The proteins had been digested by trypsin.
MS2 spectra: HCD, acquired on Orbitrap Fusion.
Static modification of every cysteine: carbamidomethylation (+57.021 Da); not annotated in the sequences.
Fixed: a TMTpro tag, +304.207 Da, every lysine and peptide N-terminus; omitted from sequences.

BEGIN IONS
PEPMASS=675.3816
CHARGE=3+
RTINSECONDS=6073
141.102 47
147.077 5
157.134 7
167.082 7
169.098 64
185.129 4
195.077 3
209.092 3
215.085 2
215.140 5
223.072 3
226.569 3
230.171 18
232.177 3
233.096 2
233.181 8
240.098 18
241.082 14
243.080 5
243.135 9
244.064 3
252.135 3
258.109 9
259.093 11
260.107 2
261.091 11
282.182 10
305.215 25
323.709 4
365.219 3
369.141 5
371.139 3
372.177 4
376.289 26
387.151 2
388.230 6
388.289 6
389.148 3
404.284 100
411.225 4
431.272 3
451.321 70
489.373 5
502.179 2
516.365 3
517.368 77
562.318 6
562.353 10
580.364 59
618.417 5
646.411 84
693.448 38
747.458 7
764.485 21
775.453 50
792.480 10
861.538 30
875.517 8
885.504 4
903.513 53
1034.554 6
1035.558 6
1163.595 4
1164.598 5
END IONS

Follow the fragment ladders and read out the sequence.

With a charge of 3+, the precursor at m/z 675.3816 amounts to 2023.123 Da as a neutral molecule.

Starting from water plus a proton (19.018), the y series reads from the C-terminus:
y1 451.321: +432.303 = K(+304.21)
y2 580.364: +129.043 = E
y3 693.448: +113.084 = L/I
y4 764.485: +71.037 = A
y5 861.538: +97.053 = P
What is left from the last y ion to MH+: 1162.59 = an unread stretch

The b ladder begins at 1.007 (a proton) and is read from the N-terminus:
b1 404.284: +403.277 = V with the terminal +304.21
b2 517.368: +113.084 = L/I
b3 646.411: +129.043 = E
b4 775.453: +129.042 = E
b5 903.513: +128.060 = Q
b6 1034.554: +131.041 = M
b7 1163.595: +129.041 = E

The sequence assigned to this spectrum is VIEEQMEPALEK, and its computed mass is 2023.116 Da. These steps cannot tell L from I.

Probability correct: 99%
Ion assignments: 451.321 is y1 | 580.364 is y2 | 693.448 is y3 | 764.485 is y4 | 861.538 is y5 | 431.272 is y5++ | 404.284 is b1 | 517.368 is b2 | 646.411 is b3 | 775.453 is b4 | 903.513 is b5 | 1034.554 is b6 | 1163.595 is b7 | 562.353 is y2-H2O | 747.458 is y4-NH3 | 885.504 is b5-H2O | 376.289 is a1 | 489.373 is a2 | 618.417 is a3 | 875.517 is a5 | 141.102 is PA-CO internal | 157.134 is AL-CO internal | 169.098 is PA internal | 185.129 is AL internal | 215.140 is IE-CO internal | 233.096 is ME-CO internal | 240.098 is EQ-H2O internal | 241.082 is EE-H2O internal | 243.080 is ME-H2O internal | 243.135 is IE internal | 258.109 is EQ internal | 259.093 is EE internal | 260.107 is QM internal | 261.091 is ME internal | 282.182 is PAL internal | 369.141 is EEQ-H2O internal | 371.139 is EQM-H2O internal | 372.177 is IEE internal | 387.151 is EEQ internal | 389.148 is EQM internal | 411.225 is EPAL internal | 305.215 is intact tag | 1035.558 is b6 isotope | 1164.598 is b7 isotope